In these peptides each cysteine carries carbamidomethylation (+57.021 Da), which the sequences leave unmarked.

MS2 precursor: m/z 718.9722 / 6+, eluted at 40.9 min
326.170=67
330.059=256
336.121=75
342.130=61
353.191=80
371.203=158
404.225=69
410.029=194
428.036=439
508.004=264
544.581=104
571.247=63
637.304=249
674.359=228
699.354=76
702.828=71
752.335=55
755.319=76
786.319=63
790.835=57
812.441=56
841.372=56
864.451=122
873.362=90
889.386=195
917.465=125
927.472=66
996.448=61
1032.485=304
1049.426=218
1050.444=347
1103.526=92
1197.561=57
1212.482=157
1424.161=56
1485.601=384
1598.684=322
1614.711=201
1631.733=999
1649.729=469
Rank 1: ELTVHHIDHDHSNNPEDGSNWEM(ox)LCLYCHDHEHSK
Confidence: 90%
Could also be: n/a
Mods: oxidation on M23
Error: +0.6 ppm
Explained intensity: 54%
Bonds covered: 11 of 34
Peaks accounted for: 326.170 b3-H2O, 342.130 PED internal, 353.191 y3-H2O, 371.203 y3, 637.304 y5, 699.354 b6-H2O, 752.335 y6, 790.835 y12-H2O 2+, 812.441 b7-H2O, 873.362 y13 2+, 889.386 y7, 927.472 b8-H2O, 1049.426 y8, 1197.561 b10, 1212.482 y9, 1485.601 y11, 1598.684 y12, 1631.733 b14-H2O, 1649.729 b14

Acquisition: Proteins were digested with trypsin.